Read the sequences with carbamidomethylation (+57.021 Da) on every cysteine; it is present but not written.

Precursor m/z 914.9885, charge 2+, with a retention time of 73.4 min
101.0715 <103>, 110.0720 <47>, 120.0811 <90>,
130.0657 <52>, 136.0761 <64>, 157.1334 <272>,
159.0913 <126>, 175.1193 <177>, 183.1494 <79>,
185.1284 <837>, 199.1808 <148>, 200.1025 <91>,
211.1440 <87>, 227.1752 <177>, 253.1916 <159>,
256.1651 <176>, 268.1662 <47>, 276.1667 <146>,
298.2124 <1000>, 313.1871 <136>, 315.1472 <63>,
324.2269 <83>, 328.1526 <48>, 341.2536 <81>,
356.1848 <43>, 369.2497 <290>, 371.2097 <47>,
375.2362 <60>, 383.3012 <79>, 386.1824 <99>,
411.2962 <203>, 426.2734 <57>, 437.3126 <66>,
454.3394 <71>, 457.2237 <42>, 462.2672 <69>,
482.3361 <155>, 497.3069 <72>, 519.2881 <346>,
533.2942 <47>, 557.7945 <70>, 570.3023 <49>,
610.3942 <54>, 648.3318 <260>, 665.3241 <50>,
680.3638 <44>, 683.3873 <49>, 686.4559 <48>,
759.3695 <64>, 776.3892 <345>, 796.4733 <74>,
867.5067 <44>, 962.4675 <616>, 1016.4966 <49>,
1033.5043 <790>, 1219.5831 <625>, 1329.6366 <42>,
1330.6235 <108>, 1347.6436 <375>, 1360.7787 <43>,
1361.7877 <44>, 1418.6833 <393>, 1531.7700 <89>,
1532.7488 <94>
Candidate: ALLLAQWAWQEGSVTR, confident
Modified residues: none | Molecular formula: C84H129N23O23 | Calculated mass: 1827.9632 Da | Explained intensity: 80% | Backbone bonds with an ion: 14 of 15 | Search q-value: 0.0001 | Protein: Transducin beta-like protein 3 (TBL3, Q12788) | Precursor neutral mass: 1827.962 Da
Ions assigned:
m/z 298.2124: b3
m/z 185.1284: b2
m/z 1033.5043: y9
m/z 1219.5831: y10
m/z 962.4675: y8
m/z 1418.6833: y12
m/z 1347.6436: y11
m/z 519.2881: y5
m/z 776.3892: y7
m/z 157.1334: a2
m/z 648.3318: y6
m/z 411.2962: b4
m/z 175.1193: y1
m/z 227.1752: internal LL
m/z 482.3361: b5
m/z 199.1808: internal LL-CO
m/z 276.1667: y2
m/z 313.1871: internal LAQ
m/z 159.0913: immonium W
m/z 1330.6235: y11-NH3
m/z 101.0715: immonium Q
m/z 386.1824: internal AQW
m/z 200.1025: internal AQ
m/z 1531.7700: y13
m/z 383.3012: a4
m/z 796.4733: b7
m/z 454.3394: a5
m/z 462.2672: y4
m/z 759.3695: y7-NH3
m/z 315.1472: internal QW
m/z 375.2362: y3
m/z 426.2734: internal LLAQ
m/z 610.3942: b6
m/z 665.3241: y11-H2O²⁺
m/z 867.5067: b8
m/z 1329.6366: y11-H2O

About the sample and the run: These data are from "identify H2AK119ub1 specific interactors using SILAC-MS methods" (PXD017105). Source species: Homo sapiens. Conditions of this sample: strain: HEK293T; material: nuclear extract pull-down; extract: mononucleosome pull-down, in-gel digest; bait: H2AK119ub1 mononucleosome and unmodified H2A mononucleosome mixed. Enzyme used for proteolysis: trypsin. Mass spectrometer: Q Exactive. Fragmentation method: HCD.